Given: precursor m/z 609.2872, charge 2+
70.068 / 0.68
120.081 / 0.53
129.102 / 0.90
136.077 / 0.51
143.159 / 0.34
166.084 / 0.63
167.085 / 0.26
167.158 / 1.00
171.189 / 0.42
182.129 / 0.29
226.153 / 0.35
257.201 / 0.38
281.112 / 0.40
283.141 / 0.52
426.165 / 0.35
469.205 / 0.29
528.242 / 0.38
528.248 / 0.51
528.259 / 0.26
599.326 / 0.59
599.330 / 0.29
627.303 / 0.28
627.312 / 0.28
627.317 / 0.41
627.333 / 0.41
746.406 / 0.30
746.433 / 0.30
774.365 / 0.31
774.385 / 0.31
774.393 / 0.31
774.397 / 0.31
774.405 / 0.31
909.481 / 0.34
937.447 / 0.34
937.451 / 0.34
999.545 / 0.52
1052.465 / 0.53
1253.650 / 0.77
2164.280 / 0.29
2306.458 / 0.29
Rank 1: REQNVFYDF - 0.99
Theoretical neutral mass: 1216.5513 Da
Precursor error: +7.0 ppm
Cleavages seen: 5 of 8
Protein's organism: Homo sapiens
Neutral mass: 1216.560 Da
Peak identities: 166.084 y(1) +F, 281.112 y(2) +D, 528.248 b(4), 627.317 b(5) +V, 774.393 b(6) +F, 937.451 b(7) +Y, 1052.465 b(8) +D, 426.165 y(3)-H2O, 599.326 a(5), 120.081 imm F, 136.077 imm Y

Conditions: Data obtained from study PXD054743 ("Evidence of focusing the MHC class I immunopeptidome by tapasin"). Sample species: Homo sapiens. The sample: strain: LCL 721.220; material: B-lymphoblast cell line; genotype: HLA-B*44:02 with tapasin; extract: MHC class I immunoaffinity purified peptides, acid eluted; fraction: 5. Note that the peptides were measured with no protease digestion. MS instrument: TripleTOF 5600.